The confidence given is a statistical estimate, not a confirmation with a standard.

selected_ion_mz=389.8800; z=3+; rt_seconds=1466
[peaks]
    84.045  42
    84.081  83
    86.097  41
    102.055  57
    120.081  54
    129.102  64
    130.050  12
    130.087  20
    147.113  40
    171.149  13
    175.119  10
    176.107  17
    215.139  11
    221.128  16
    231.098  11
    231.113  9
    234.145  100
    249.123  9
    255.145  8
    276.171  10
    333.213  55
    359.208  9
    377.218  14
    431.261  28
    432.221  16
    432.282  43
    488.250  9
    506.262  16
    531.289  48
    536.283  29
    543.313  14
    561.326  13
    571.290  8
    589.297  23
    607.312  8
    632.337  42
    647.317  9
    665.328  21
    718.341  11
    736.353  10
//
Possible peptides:
* KFTETEVVSK, 0.99
Formula: C52H86N12O18
Explained intensity: 70%
Bonds covered: 8 of 9
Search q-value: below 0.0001
Protein match: Antigen TyF1 (FUT82_14230, A0A0B7GSH7)
Observed mass: 1166.618 Da
Fragment ions: 84.05 -> E-H2O immonium | 84.08 -> K-NH3 immonium | 102.06 -> E immonium | 120.08 -> F immonium | 129.10 -> y1-H2O | 130.09 -> y1-NH3 | 147.11 -> y1 | 221.13 -> int. FT-CO | 231.10 -> int. TE | 231.11 -> int. FT-H2O | 234.15 -> y2 | 249.12 -> int. FT | 276.17 -> b2 | 333.21 -> y3 | 359.21 -> b3-H2O | 377.22 -> b3 | 432.28 -> y4 | 488.25 -> b4-H2O | 506.26 -> b4 | 543.31 -> y5-H2O | 561.33 -> y5 | 589.30 -> b5-H2O | 607.31 -> b5 | 718.34 -> b6-H2O | 736.35 -> b6

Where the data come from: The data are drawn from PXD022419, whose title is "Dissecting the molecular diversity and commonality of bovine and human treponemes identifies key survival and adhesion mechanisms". Sample conditions: organism: Treponema phagedenis; material: cell pellet. Cleaved with trypsin. Note that the instrument was Q Exactive.